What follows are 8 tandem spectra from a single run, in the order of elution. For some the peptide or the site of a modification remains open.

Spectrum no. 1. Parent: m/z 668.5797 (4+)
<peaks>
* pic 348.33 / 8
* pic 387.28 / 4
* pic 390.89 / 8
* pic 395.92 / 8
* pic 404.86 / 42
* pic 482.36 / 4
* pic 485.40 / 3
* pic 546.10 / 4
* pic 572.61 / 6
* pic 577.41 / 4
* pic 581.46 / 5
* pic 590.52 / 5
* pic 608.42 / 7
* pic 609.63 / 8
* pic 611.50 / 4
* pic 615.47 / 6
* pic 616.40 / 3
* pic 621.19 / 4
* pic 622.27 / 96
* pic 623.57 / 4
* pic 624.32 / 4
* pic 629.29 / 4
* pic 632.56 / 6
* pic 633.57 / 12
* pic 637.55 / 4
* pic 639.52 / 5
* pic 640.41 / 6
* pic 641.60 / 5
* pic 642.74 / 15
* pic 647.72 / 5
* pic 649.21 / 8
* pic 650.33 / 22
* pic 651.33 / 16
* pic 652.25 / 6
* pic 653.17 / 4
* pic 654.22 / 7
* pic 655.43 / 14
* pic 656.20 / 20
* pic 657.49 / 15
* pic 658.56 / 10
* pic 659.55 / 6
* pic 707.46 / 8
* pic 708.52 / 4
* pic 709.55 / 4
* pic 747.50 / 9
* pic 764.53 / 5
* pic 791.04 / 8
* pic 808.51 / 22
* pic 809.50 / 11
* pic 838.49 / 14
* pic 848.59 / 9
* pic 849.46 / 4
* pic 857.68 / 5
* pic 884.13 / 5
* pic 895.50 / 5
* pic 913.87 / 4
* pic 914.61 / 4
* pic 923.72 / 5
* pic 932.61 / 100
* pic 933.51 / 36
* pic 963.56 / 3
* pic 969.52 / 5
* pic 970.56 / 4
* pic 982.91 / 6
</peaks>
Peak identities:
649.21	y(7)
747.50	y(14)++
848.59	y(16)++ +DS
932.61	y(18)++ +PA
622.27	y(18)+++
608.42	b(5)
707.46	b(6) +V
808.51	b(7) +T
404.86	b(7)++
708.52	b(6) M+1
809.50	b(7) M+1
Proposed peptide: LRIPQVTPADSGEYVC[+57.0215]HVSN[+0.9840]GAGSR - probable
Elemental formula: C112H179N35O39S

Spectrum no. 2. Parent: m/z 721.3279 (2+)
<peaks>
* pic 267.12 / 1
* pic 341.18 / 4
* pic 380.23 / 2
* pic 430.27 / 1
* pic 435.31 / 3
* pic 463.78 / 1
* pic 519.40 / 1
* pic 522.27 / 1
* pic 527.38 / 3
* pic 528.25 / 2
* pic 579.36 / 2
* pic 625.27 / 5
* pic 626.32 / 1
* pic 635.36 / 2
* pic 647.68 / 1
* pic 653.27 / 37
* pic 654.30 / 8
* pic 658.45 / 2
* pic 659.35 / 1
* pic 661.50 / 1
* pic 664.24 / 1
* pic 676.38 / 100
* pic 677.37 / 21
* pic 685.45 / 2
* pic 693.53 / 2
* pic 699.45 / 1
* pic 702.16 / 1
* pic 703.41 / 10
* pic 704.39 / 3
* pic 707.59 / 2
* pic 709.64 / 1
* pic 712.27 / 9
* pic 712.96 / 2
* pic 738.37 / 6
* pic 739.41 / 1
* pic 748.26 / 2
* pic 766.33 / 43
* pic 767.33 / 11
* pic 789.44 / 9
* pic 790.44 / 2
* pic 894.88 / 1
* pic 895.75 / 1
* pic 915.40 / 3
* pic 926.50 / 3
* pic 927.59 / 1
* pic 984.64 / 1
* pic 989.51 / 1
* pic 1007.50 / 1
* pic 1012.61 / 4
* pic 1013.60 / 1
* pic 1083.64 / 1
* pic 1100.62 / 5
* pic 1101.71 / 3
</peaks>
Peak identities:
435.31	y(3) +PYR
579.36	y(5) +GS
676.38	y(6) +P
789.44	y(7) +I
926.50	y(8) +H
653.27	b(5)
766.33	b(6) +I
625.27	a(5)
738.37	a(6)
712.27	precursor-H2O++
654.30	b(5) M+1
677.37	y(6) M+1
767.33	b(6) M+1
790.44	y(7) M+1
927.59	y(8) M+1
Proposed peptide: [+27.9949]-WGDEHIPGSPYR - probable
Elemental formula: C65H88N18O20
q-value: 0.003

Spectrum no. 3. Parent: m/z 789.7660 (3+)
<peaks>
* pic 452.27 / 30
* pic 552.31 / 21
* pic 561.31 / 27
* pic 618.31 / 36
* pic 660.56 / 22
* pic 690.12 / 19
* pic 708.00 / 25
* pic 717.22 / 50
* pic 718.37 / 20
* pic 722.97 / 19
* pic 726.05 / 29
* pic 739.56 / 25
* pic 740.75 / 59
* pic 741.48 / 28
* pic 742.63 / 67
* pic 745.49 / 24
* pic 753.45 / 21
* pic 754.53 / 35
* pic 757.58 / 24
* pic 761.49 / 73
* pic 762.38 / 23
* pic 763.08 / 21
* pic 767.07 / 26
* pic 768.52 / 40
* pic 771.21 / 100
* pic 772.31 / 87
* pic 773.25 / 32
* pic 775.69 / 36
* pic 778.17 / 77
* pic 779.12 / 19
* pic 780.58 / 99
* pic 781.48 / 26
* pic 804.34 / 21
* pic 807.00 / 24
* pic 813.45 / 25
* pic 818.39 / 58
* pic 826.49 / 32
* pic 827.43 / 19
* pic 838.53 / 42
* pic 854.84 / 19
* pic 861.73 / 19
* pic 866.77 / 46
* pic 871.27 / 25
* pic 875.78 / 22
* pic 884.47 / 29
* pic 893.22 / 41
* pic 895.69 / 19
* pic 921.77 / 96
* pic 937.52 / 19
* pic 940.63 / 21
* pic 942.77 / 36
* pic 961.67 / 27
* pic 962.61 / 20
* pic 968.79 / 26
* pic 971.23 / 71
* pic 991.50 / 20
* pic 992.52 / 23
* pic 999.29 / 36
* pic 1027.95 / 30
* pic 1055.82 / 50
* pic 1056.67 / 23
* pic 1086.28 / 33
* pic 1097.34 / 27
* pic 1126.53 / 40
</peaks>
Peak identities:
561.31	y(4)
761.49	y(6) +TV
961.67	y(8) +TV
742.63	y(13)++
778.17	y(14)++ +A
893.22	y(16)++ +TE
942.77	y(17)++ +V
999.29	y(18)++ +L
1055.82	y(19)++ +L
813.45	b(7)
884.47	b(8) +A
754.53	b(14)++
804.34	b(15)++ +V
854.84	b(16)++ +T
968.79	b(18)++ +VE
1097.34	b(20)++ +EQ
762.38	y(6) M+1
962.61	y(8) M+1
Proposed peptide: AE[+57.0215]LLVTEAPSKPITVTVEEQR - uncertain; alternatively AELLVTE[+57.0215]APSKPITVTVEEQR - outside chance

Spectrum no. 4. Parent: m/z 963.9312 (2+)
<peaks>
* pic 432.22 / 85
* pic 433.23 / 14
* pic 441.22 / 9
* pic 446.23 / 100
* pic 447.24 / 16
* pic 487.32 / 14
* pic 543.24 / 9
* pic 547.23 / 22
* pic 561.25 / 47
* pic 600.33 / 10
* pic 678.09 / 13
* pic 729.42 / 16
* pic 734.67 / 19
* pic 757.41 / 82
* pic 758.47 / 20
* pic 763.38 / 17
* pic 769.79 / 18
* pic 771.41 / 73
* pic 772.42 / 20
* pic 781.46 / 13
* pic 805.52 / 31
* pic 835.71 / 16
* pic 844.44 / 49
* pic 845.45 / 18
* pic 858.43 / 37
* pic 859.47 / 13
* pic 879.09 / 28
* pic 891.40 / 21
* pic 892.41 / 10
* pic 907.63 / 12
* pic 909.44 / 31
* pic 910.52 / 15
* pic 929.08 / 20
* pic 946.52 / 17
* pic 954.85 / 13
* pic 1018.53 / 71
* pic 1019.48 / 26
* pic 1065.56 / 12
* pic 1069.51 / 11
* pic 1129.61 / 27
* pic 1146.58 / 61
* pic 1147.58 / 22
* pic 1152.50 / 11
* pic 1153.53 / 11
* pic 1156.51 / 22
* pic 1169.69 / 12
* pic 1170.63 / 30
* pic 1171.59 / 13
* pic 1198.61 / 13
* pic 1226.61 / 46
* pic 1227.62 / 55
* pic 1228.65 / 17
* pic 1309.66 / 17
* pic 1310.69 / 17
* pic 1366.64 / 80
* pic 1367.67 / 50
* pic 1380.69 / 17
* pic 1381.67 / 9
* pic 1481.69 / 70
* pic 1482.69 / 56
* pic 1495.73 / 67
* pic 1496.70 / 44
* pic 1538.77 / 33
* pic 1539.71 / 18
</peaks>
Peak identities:
432.22	y(3) +PC[+57.0215]R
547.23	y(4) +D
757.41	y(6) +PI
844.44	y(7) +S
1018.53	y(8) +C[+71.0371]
1146.58	y(9) +Q
1309.66	y(10) +Y
1366.64	y(11) +G
1481.69	y(12) +D
1538.77	y(13) +G
769.79	y(13)++
805.52	y(14)++ +A
879.09	y(15)++ +F
907.63	y(16)++ +G
446.23	b(5)
561.25	b(6) +D
781.46	b(8) +GY
909.44	b(9) +Q
1170.63	b(11) +C[+71.0371]S
1380.69	b(13) +PI
1495.73	b(14) +D
543.24	b(6)-H2O
600.33	b(7)-H2O
763.38	b(8)-H2O
891.40	b(9)-H2O
1065.56	b(10)-H2O
1152.50	b(11)-H2O
954.85	precursor-H2O++
433.23	y(3) M+1
447.24	b(5) M+1
758.47	y(6) M+1
845.45	y(7) M+1
910.52	b(9) M+1
1019.48	y(8) M+1
1147.58	y(9) M+1
1171.59	b(11) M+1
1310.69	y(10) M+1
1367.67	y(11) M+1
1381.67	b(13) M+1
1482.69	y(12) M+1
1496.70	b(14) M+1
1539.71	y(13) M+1
Proposed peptide: LGFAGDGYQC[+71.0371]SPIDPC[+57.0215]R - probable
Elemental formula: C82H123N23O27S2
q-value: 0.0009

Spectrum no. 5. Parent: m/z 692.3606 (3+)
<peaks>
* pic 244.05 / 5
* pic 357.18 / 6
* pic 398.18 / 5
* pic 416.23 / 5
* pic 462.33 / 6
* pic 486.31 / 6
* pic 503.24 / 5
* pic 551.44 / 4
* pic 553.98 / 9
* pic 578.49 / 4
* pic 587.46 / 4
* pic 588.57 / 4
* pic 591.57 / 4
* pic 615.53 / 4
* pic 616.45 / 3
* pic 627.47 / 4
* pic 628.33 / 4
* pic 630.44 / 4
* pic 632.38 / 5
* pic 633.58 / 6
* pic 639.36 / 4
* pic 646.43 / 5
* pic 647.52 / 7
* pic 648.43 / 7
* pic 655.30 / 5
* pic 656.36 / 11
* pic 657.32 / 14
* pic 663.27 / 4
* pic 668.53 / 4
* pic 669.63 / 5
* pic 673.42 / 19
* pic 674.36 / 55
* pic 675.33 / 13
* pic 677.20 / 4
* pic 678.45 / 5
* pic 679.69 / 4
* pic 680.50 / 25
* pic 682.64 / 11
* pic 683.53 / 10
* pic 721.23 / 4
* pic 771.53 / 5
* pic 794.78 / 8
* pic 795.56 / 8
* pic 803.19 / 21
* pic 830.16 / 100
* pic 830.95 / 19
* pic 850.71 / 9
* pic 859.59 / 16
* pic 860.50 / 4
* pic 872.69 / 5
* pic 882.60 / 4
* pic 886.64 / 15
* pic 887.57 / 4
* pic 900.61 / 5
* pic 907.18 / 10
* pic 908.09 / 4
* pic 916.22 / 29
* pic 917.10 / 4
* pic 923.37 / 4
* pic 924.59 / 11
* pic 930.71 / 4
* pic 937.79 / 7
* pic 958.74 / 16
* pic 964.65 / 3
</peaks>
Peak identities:
486.31	y(4)
587.46	y(5) +T
803.19	y(13)++
357.18	b(3) +DQL
680.50	b(11)++
795.56	b(13)++ +Q[+0.9840]T
Proposed peptide: DQLIYNLLKEEQ[+0.9840]TPQNK - outside chance; alternatively DQLIYN[+0.9840]LLKEEQTPQNK - outside chance; alternatively DQLIYNLLKEEQTPQNK at M+1 - outside chance; alternatively DQLIYNLLKEEQTPQN[+0.9840]K - outside chance

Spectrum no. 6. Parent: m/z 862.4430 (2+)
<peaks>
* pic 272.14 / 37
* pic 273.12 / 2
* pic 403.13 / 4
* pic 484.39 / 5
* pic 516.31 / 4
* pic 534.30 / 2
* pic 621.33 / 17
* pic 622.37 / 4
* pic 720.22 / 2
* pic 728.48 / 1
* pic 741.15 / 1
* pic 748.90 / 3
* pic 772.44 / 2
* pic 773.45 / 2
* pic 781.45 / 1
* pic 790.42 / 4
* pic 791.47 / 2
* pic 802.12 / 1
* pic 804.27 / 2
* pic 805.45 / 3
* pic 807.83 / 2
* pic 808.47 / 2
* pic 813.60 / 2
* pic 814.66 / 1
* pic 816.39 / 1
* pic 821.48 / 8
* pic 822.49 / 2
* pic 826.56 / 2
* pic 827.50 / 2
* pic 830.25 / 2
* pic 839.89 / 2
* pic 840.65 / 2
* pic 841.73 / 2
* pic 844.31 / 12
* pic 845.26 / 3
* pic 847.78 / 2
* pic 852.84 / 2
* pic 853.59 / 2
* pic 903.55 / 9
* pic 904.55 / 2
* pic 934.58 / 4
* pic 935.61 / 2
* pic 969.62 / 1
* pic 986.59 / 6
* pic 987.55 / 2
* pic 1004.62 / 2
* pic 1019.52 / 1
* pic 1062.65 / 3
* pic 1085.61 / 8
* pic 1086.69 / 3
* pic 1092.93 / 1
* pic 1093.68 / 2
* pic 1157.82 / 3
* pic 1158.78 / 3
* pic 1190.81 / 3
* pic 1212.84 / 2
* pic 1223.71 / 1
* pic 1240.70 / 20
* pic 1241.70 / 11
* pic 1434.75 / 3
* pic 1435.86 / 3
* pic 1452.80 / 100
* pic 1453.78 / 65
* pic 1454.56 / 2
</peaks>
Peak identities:
272.14	y(2) +PR
484.39	y(4) +PD
621.33	y(5) +H
821.48	y(7) +TV
934.58	y(8) +L
1062.65	y(9) +Q
1190.81	y(10) +Q
790.42	b(7)
903.55	b(8) +L
1240.70	b(11) +TVH
1452.80	b(13) +PD
403.13	b(4)-H2O
516.31	b(5)-H2O
772.44	b(7)-H2O
986.59	b(9)-H2O
1085.61	b(10)-H2O
1434.75	b(13)-H2O
622.37	y(5) M+1
791.47	b(7) M+1
822.49	y(7) M+1
904.55	b(8) M+1
935.61	y(8) M+1
1241.70	b(11) M+1
1453.78	b(13) M+1
Proposed peptide: [+27.9949]-FTGSLQQLTVHPDPR - favoured; alternatively FTGS[+27.9949]LQQLTVHPDPR - outside chance

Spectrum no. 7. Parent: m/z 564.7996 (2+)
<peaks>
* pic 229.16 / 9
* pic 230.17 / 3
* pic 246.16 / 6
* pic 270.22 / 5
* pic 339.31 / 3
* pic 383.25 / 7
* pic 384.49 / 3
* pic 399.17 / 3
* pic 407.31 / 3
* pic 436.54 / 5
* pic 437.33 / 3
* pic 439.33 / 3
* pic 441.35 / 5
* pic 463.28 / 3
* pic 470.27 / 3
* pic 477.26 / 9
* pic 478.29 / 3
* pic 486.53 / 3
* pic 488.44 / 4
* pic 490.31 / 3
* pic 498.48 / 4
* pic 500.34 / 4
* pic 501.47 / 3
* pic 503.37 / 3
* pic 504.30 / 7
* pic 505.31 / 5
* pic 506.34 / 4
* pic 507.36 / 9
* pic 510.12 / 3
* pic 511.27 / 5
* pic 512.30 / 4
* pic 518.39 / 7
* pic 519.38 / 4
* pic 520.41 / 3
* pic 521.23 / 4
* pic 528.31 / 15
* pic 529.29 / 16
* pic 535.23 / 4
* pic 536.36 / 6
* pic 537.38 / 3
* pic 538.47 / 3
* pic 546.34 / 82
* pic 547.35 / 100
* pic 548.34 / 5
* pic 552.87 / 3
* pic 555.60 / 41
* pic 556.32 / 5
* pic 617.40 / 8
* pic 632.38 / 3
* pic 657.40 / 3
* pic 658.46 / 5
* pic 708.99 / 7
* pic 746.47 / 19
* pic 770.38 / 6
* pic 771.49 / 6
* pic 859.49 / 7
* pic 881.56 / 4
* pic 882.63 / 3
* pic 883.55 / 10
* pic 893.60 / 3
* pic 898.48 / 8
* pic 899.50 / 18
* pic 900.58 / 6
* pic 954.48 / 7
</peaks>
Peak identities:
246.16	y(2) +AR
617.40	y(5) +EEL
746.47	y(6) +E
859.49	y(7) +L
270.22	b(2) +[+27.9949]-QL
383.25	b(3) +L
770.38	b(6) +EEE
883.55	b(7) +L
954.48	b(8) +A
229.16	y(2)-NH3
470.27	y(4)-H2O
555.60	precursor-H2O++
Proposed peptide: [+27.9949]-QLLEEELAR - probable
Elemental formula: C48H81N13O18
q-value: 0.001

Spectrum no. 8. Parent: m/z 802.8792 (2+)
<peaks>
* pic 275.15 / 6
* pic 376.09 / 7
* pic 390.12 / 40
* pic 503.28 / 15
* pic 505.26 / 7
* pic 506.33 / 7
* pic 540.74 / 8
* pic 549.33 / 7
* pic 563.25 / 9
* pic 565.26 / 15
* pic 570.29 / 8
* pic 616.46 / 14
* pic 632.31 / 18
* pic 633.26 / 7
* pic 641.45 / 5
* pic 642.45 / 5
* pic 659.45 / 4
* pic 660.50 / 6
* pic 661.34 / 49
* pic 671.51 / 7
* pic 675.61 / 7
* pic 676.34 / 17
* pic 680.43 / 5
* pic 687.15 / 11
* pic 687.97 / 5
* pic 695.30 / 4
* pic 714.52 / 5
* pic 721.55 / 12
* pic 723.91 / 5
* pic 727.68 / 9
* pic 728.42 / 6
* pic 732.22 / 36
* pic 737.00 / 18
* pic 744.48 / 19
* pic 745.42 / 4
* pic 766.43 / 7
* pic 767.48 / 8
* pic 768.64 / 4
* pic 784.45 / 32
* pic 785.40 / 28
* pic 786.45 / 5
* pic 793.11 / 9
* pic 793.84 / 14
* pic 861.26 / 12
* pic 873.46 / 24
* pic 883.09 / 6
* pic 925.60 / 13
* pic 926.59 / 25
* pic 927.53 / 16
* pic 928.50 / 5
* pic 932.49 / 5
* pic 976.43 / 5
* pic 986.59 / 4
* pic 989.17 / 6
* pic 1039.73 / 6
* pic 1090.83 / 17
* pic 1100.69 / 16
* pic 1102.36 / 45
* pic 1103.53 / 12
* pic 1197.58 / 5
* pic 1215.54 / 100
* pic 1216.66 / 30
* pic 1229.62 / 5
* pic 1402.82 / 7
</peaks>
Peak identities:
275.15	y(2) +QK
390.12	y(3) +D
503.28	y(4) +I
616.46	y(5) +L
744.48	y(6) +Q
873.46	y(7) +E
986.59	y(8) +L
1100.69	y(9) +N
1229.62	y(10) +E
376.09	b(3) +[+27.9949]-M[+15.9949]EA
505.26	b(4) +E
732.22	b(6) +NL
861.26	b(7) +E
1102.36	b(9) +QL
1215.54	b(10) +I
1197.58	b(10)-H2O
793.84	precursor-H2O++
745.42	y(6) M+1
1103.53	b(9) M+1
1216.66	b(10) M+1
Proposed peptide: [+27.9949]-M[+15.9949]EAENLEQLIDQK - probable
Elemental formula: C66H109N17O27S
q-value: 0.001

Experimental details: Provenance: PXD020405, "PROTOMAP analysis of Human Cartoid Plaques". This one is from Homo sapiens. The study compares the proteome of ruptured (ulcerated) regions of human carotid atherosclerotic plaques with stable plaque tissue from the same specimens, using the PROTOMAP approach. The sample: material: carotid atherosclerotic plaque tissue; clinical group: carotid atherosclerosis; method: SDS-PAGE in-gel tryptic digest, label-free LC-MS/MS; fraction: gel band 1. Digestion protease: trypsin. Spectra were acquired by CID fragmentation. Fragment tolerance: 0.5 m/z.